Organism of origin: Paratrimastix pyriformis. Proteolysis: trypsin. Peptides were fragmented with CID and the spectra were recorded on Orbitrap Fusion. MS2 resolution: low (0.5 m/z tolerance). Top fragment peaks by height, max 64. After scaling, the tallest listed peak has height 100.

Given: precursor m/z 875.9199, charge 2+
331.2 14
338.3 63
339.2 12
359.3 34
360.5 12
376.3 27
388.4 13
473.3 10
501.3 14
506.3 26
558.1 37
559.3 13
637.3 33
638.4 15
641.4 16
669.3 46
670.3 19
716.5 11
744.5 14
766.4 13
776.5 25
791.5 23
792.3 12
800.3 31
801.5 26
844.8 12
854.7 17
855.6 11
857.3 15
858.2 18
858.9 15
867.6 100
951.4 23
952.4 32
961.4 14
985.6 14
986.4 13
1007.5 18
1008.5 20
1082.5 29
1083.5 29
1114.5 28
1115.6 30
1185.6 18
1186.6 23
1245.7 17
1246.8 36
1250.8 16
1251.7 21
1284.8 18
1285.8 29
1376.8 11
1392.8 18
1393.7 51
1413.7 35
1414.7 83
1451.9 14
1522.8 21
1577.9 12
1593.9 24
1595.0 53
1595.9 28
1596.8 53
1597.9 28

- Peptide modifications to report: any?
  Yes, specifically a TMT 6/10/11-plex tag on the N-terminus.

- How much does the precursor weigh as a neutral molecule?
  Mass (neutral) 1749.825 Da, computed as (m/z − 1.00728) × 2.

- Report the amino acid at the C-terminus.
  Arginine, R.

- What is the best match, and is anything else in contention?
  [TMT6plex]-EFYMGQEAVEYR
ID confidence: 99%
Lower-ranked matches: none found

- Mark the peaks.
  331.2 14 a1
338.3 63 y2
339.2 12 ?
359.3 34 b1
360.5 12 b1 M+1
376.3 27 ?
388.4 13 ?
473.3 10 ?
501.3 14 ?
506.3 26 b2
558.1 37 ?
559.3 13 ?
637.3 33 y5
638.4 15 y5 M+1
641.4 16 a3
669.3 46 b3
670.3 19 b3 M+1
716.5 11 ?
744.5 14 ?
766.4 13 y6
776.5 25 ?
791.5 23 ?
792.3 12 ?
800.3 31 b4
801.5 26 ?
844.8 12 ?
854.7 17 ?
855.6 11 ?
857.3 15 b5
858.2 18 ?
858.9 15 ?
867.6 100 ?
951.4 23 y8
952.4 32 ?
961.4 14 ?
985.6 14 b6
986.4 13 ?
1007.5 18 ?
1008.5 20 ?
1082.5 29 y9
1083.5 29 ?
1114.5 28 b7
1115.6 30 ?
1185.6 18 b8
1186.6 23 ?
1245.7 17 y10
1246.8 36 ?
1250.8 16 ?
1251.7 21 ?
1284.8 18 ?
1285.8 29 ?
1376.8 11 ?
1392.8 18 y11
1393.7 51 ?
1413.7 35 b10
1414.7 83 ?
1451.9 14 ?
1522.8 21 ?
1577.9 12 ?
1593.9 24 ?
1595.0 53 ?
1595.9 28 ?
1596.8 53 ?
1597.9 28 ?

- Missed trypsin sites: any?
  None present.